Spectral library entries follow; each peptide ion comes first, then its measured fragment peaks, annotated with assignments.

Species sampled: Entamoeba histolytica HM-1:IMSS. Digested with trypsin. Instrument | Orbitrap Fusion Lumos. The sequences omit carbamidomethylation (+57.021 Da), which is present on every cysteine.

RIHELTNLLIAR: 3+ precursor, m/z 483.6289
(157.108) 47 <y1-H2O>
(157.133) 73 <internal-IA-CO>
(158.092) 120 <y1-NH3>
(165.102) 35
(173.128) 41
(175.119) 499 <y1>
(183.113) 37
(183.149) 145
(185.129) 64 <internal-IA>
(186.087) 38
(187.144) 258 <internal-LT-CO>
(190.132) 126
(197.128) 99 <internal-LT-H2O>
(199.181) 280 <internal-LL-CO>
(200.139) 105 <internal-NL-CO>
(201.124) 36
(204.129) 216 <b3++>
(211.144) 92
(215.139) 97 <internal-LT>
(216.098) 113 <internal-TN>
(225.123) 51
(227.175) 166 <internal-LL>
(228.134) 49 <internal-NL>
(229.130) 142 <y2-NH3>
(242.198) 34 <a2>
(244.213) 218
(246.156) 282 <y2>
(254.653) 245
(268.651) 821 <b4++>
(270.192) 92 <b2>
(276.134) 34
(299.171) 32
(300.203) 82
(302.190) 101
(311.195) 257
(322.188) 56
(325.193) 383 <b5++>
(329.182) 57 <internal-LTN>
(341.219) 43 <internal-NLL>
(342.213) 71 <y3-NH3>
(352.715) 49
(353.702) 47
(357.706) 39
(359.240) 820 <y3>
(361.719) 35
(366.711) 454 <b6-H2O++>
(375.717) 147 <b6++>
(376.738) 48
(379.258) 45 <a3>
(390.225) 33 <b3-NH3>
(397.245) 32
(401.221) 49
(407.251) 494 <b3>
(409.734) 48
(410.725) 80
(418.740) 48
(423.733) 294 <b7-H2O++>
(427.233) 43
(432.738) 359 <b7++>
(455.298) 34 <y4-NH3>
(457.765) 33
(466.769) 124
(471.951) 34
(472.324) 999 <y4>
(477.953) 93 <p-NH3+++>
(480.275) 35 <b8-H2O++>
(489.281) 111 <b8++>
(508.299) 107 <a4>
(514.306) 37
(523.311) 46
(536.294) 777 <b4>
(542.330) 264
(585.408) 400 <y5>
(587.279) 37
(595.392) 102
(612.279) 38
(621.381) 62 <a5>
(627.288) 84
(649.378) 229 <b5>
(667.388) 40
(682.424) 78 <y6-NH3>
(699.450) 570 <y6>
(706.391) 42
(710.420) 34
(722.428) 33 <a6>
(732.414) 111 <b6-H2O>
(740.373) 351
(750.424) 88 <b6>
(752.468) 93
(767.447) 45
(783.472) 134 <y7-NH3>
(800.498) 433 <y7>
(811.469) 46
(836.479) 51 <a7>
(847.450) 61 <b7-NH3>
(853.457) 223
(864.468) 331 <b7>
(913.583) 83 <y8>
(949.558) 66 <a8>
(977.549) 72 <b8>
Probability correct: 0.99

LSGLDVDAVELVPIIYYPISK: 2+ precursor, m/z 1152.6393
(171.113) 53 <internal-GL>
(183.113) 38 <b2-H2O>
(183.149) 108 <internal-PI-CO>
(187.108) 33 <internal-DV-CO>
(190.053) 39
(201.124) 53 <b2>
(211.144) 145 <internal-PI>
(215.103) 35 <internal-DV>
(234.145) 167 <y2>
(240.134) 174 <b3-H2O>
(258.145) 139 <b3>
(286.140) 189 <internal-GLD>
(298.176) 51 <internal-PIS>
(318.112) 37
(324.228) 164 <internal-PII>
(330.130) 51 <internal-DVD>
(333.157) 39
(342.202) 57 <internal-VEL>
(343.234) 119 <a4>
(355.162) 78
(357.214) 44
(371.229) 56 <b4>
(373.172) 225 <internal-SGLD>
(374.207) 35 <internal-YPI>
(385.209) 57 <internal-GLDV>
(399.224) 40
(401.167) 86 <internal-DVDA>
(413.240) 38 <internal-AVEL>
(415.181) 55 <internal-DAVE>
(425.276) 33
(426.236) 34
(426.270) 36 <y4-H2O>
(440.251) 65
(444.246) 67
(444.282) 999 <y4>
(454.230) 83
(458.263) 32 <a5>
(459.297) 51
(468.247) 110 <b5-H2O>
(472.240) 172
(486.256) 207 <b5>
(487.295) 165 <internal-PIIY>
(500.232) 70
(512.309) 40
(514.250) 44
(522.202) 51
(527.210) 33
(528.266) 112
(537.270) 61 <internal-IYYP>
(540.304) 58
(553.260) 37
(557.334) 72
(567.313) 78 <b6-H2O>
(569.257) 61
(571.272) 39
(585.323) 85 <b6>
(587.266) 75
(589.334) 56 <y5-H2O>
(599.340) 33
(607.344) 371 <y5>
(622.358) 88
(627.333) 138
(629.279) 59
(640.294) 101
(650.356) 175 <internal-PIIYY>
(658.303) 118
(672.316) 34
(700.349) 102 <b7>
(739.365) 48
(742.362) 57
(753.376) 89 <b8-H2O>
(757.370) 118
(770.409) 281 <y6>
(771.398) 198
(828.479) 45
(841.427) 42
(852.447) 47 <b9-H2O>
(870.454) 56 <b9>
(883.496) 122 <y7>
(886.416) 67
(892.480) 34
(900.433) 32
(981.490) 51 <b10-H2O>
(992.547) 32
(999.498) 118 <b10>
(1093.628) 990 <y9>
(1098.562) 33
(1112.579) 57 <b11>
(1192.694) 235 <y10>
(1211.650) 43 <b12>
(1305.783) 168 <y11>
(1434.824) 352 <y12>
(1533.892) 149 <y13>
(1534.895) 176 <y13 isotope>
(1604.915) 74 <y14>
(1605.921) 105 <y14 isotope>
(1719.964) 170 <y15>
(1819.017) 32 <y16>
(1820.039) 47
(1934.047) 48 <y17>
Probability correct: 0.99